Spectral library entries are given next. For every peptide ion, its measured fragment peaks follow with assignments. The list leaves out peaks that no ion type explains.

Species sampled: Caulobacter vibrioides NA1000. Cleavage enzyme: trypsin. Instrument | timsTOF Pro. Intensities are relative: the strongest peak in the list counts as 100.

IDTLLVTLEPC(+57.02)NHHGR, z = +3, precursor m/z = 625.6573
312.154 16 b3-H2O
330.168 26 b3
415.254 14 a4
425.240 11 b4-H2O
443.251 25 b4
528.340 6 a5
556.336 20 b5
619.987 15 precursor-NH3+++
620.299 5 y5
660.315 57 y11++
738.439 11 b7-H2O
877.386 100 y7
1006.423 14 y8
1119.507 25 y9
1220.557 70 y10
1302.622 16 y11-NH3
1432.712 77 y12
1646.829 18 y14
1761.860 26 y15
How sure: high

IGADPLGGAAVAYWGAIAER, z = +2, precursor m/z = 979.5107
244.090 2 int. GAD
284.124 2 int. ADP
357.181 1 b4
488.278 2 y4
567.311 3 b6
616.338 4 y6
624.334 2 b7
681.354 3 b8
734.383 2 b9-H2O
752.400 2 b9
802.423 3 y7
823.426 3 b10
922.496 5 b11
993.537 2 b12
1036.513 4 y9
1135.585 2 y10
1206.625 2 y11
1207.627 3 y11 isotope
1958.013 100 precursor
How sure: high